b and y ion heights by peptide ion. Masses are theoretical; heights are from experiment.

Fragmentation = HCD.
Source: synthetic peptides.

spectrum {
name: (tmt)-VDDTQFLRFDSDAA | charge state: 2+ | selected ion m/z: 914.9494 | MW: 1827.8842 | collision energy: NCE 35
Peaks
x 834.907, h 100, label b12²⁺
x 559.292, h 96, label b3
x 444.266, h 54, label b2
x 733.878, h 53, label b10²⁺
x 788.399, h 43, label b5
x 1270.606, h 40, label y11
x 935.467, h 33, label b6
x 329.239, h 31, label b1
x 1385.633, h 18, label y12
x 602.830, h 16, label b8²⁺
x 1048.551, h 14, label b7
x 660.340, h 13, label b4
x 1041.500, h 9, label y9
x 894.432, h 8, label y8
x 777.393, h 6, label b11²⁺
x 1500.660, h 6, label y13
x 781.348, h 5, label y7
x 1169.559, h 5, label y10
x 161.092, h 3, label y2
}

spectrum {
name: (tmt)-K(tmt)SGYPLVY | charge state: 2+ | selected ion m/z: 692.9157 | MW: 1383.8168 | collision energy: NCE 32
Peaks
x 552.845, h 100, label b6²⁺
x 447.776, h 55, label b4²⁺
x 602.379, h 44, label b7²⁺
x 496.302, h 21, label b5²⁺
x 894.545, h 10, label b4
x 281.150, h 6, label y2
x 491.286, h 5, label y4
x 1104.682, h 4, label b6
x 182.081, h 3, label y1
x 587.428, h 2, label b1
x 731.482, h 2, label b3
}

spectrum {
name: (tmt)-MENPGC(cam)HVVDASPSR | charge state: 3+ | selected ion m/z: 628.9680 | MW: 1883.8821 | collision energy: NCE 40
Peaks
x 604.296, h 100, label b3
x 517.273, h 87, label y5
x 731.368, h 58, label y7
x 918.401, h 51, label b6
x 758.370, h 48, label b5
x 830.437, h 36, label y8
x 490.253, h 30, label b2
x 632.300, h 26, label y6
x 175.119, h 22, label y1
x 361.211, h 14, label b1
x 528.234, h 13, label b7²⁺
x 359.204, h 11, label y3
x 701.349, h 10, label b4
x 967.496, h 10, label y9
x 446.236, h 8, label y4
x 684.816, h 4, label b10²⁺
x 564.267, h 3, label y10²⁺
x 577.768, h 3, label b8²⁺
x 1127.526, h 3, label y10
x 1184.548, h 3, label y11
x 641.304, h 2, label y12²⁺
x 1055.460, h 2, label b7
x 484.251, h 1, label y9²⁺
x 1281.600, h 1, label y12
}

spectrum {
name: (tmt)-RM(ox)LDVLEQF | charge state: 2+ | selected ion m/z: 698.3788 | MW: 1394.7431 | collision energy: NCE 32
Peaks
x 551.810, h 100, label b7²⁺
x 381.212, h 89, label b4²⁺
x 615.839, h 80, label b8²⁺
x 1102.613, h 46, label b7
x 487.289, h 45, label b6²⁺
x 761.418, h 39, label b4
x 294.145, h 37, label y2
x 166.086, h 35, label y1
x 430.747, h 27, label b5²⁺
x 860.486, h 25, label b5
x 973.570, h 25, label b6
x 386.271, h 10, label b1
x 423.187, h 7, label y3
x 635.340, h 7, label y5
x 1230.671, h 4, label b8
}

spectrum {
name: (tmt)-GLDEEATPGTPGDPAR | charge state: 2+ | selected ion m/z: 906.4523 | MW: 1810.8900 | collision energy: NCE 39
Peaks
x 343.209, h 100, label y3
x 175.119, h 24, label y1
x 515.303, h 22, label b3
x 773.388, h 16, label b5
x 844.425, h 15, label b6
x 945.473, h 14, label b7
x 644.345, h 8, label b4
x 867.432, h 8, label y9
x 287.192, h 7, label b1
x 612.310, h 5, label y6
x 400.276, h 4, label b2
x 1039.517, h 3, label y11
x 1297.602, h 3, label y13
x 968.480, h 2, label y10
x 1099.547, h 2, label b9
x 1469.696, h 2, label b13
x 246.156, h 1, label y2
x 1168.559, h 1, label y12
x 1200.595, h 1, label b10
}

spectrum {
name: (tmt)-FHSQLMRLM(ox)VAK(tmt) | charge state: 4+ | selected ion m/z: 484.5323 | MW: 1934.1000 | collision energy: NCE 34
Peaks
x 603.867, h 100, label y8²⁺
x 514.298, h 59, label b2
x 376.276, h 57, label y1
x 257.652, h 56, label b2²⁺
x 547.325, h 55, label y7²⁺
x 377.239, h 46, label b1
x 447.313, h 46, label y2
x 667.896, h 30, label y9²⁺
x 301.168, h 26, label b3²⁺
x 365.198, h 25, label b4²⁺
x 711.412, h 19, label y10²⁺
x 546.381, h 18, label y3
x 601.330, h 15, label b3
x 463.916, h 13, label b9³⁺
x 481.805, h 10, label y6²⁺
x 421.740, h 7, label b5²⁺
x 695.370, h 7, label b9²⁺
x 520.297, h 6, label y11³⁺
x 565.311, h 3, label b7²⁺
x 621.853, h 3, label b8²⁺
x 780.423, h 3, label b11²⁺
x 224.160, h 2, label y2²⁺
x 414.904, h 2, label b8³⁺
}

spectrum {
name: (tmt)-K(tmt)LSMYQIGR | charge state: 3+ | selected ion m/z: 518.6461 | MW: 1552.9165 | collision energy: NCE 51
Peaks
x 394.276, h 100, label b3²⁺
x 175.119, h 62, label y1
x 350.760, h 25, label b2²⁺
x 459.796, h 23, label b4²⁺
x 294.218, h 22, label b1²⁺
x 232.140, h 19, label y2
x 587.428, h 13, label b1
x 345.224, h 11, label y3
x 636.346, h 10, label y5
x 473.283, h 9, label y4
x 787.544, h 8, label b3
x 854.419, h 8, label y7
x 700.512, h 6, label b2
x 767.387, h 6, label y6
x 967.503, h 6, label y8
x 541.328, h 3, label b5²⁺
x 918.585, h 3, label b4
}

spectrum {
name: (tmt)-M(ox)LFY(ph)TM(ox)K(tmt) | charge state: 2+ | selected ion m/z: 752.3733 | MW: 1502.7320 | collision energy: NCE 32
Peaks
x 377.206, h 100, label b1
x 376.276, h 65, label y1
x 490.290, h 45, label b2
x 1127.541, h 26, label y6
x 1014.457, h 25, label y5
x 637.358, h 22, label b3
x 624.359, h 20, label y3
x 867.388, h 19, label y4
x 523.311, h 14, label y2
x 880.388, h 9, label b4
x 981.435, h 7, label b5
}

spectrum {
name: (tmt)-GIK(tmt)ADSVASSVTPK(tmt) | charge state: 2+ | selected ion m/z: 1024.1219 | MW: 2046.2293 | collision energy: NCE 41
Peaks
x 473.328, h 100, label y2
x 376.276, h 31, label y1
x 943.598, h 31, label b5
x 757.534, h 18, label b3
x 574.376, h 17, label y3
x 287.192, h 11, label b1
x 1030.630, h 11, label b6
x 1129.698, h 11, label b7
x 644.387, h 10, label b9²⁺
x 400.276, h 9, label b2
x 600.871, h 8, label b8²⁺
x 565.353, h 7, label b7²⁺
x 687.903, h 7, label b10²⁺
x 1200.735, h 7, label b8
x 828.571, h 6, label b4
x 760.477, h 5, label y5
x 918.546, h 4, label y7
x 1104.646, h 4, label y9
x 1287.767, h 4, label b9
x 673.445, h 3, label y4
x 847.509, h 3, label y6
x 1374.799, h 3, label b10
x 737.438, h 2, label b11²⁺
}

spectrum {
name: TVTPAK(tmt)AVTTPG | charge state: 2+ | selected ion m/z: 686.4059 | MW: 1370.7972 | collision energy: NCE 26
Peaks
x 173.092, h 100, label y2
x 1199.720, h 74, label b10
x 1070.641, h 52, label y9
x 898.556, h 38, label b7
x 535.824, h 37, label y9²⁺
x 586.348, h 36, label y10²⁺
x 600.363, h 36, label b10²⁺
x 997.624, h 36, label b8
x 1098.672, h 34, label b9
x 274.140, h 32, label y3
x 1171.688, h 28, label y10
x 201.123, h 25, label b2
x 302.171, h 24, label b3
x 499.316, h 21, label b8²⁺
x 449.782, h 17, label b7²⁺
}

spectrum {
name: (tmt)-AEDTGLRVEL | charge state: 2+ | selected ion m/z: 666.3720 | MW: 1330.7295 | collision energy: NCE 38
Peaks
x 545.277, h 100, label b3
x 787.467, h 75, label y7
x 486.769, h 54, label b7²⁺
x 703.346, h 48, label b5
x 600.825, h 41, label b9²⁺
x 301.207, h 20, label b1
x 430.250, h 17, label b2
x 816.430, h 16, label b6
x 646.325, h 14, label b4
x 902.494, h 10, label y8
x 1031.537, h 9, label y9
x 536.303, h 8, label b8²⁺
x 686.420, h 6, label y6
x 516.314, h 5, label y4
x 132.102, h 4, label y1
x 261.145, h 3, label y2
x 360.213, h 2, label y3
x 629.398, h 2, label y5
}

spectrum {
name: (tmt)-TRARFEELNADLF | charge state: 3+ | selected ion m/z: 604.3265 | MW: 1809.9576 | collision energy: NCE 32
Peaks
x 766.905, h 100, label b11²⁺
x 166.086, h 23, label y1
x 823.447, h 14, label b12²⁺
x 279.170, h 6, label y2
x 673.873, h 6, label b9²⁺
x 709.391, h 5, label b10²⁺
x 560.309, h 4, label b7²⁺
x 495.788, h 2, label b6²⁺
}

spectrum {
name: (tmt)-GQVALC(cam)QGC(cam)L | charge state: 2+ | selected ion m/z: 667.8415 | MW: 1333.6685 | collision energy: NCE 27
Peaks
x 698.440, h 100, label b5
x 585.356, h 54, label b4
x 858.471, h 52, label b6
x 986.529, h 32, label b7
x 1043.551, h 32, label b8
x 292.133, h 30, label y2
x 514.319, h 22, label b3
x 637.243, h 22, label y5
x 349.154, h 13, label y3
x 477.213, h 11, label y4
x 415.250, h 7, label b2
x 750.327, h 5, label y6
x 287.192, h 2, label b1
}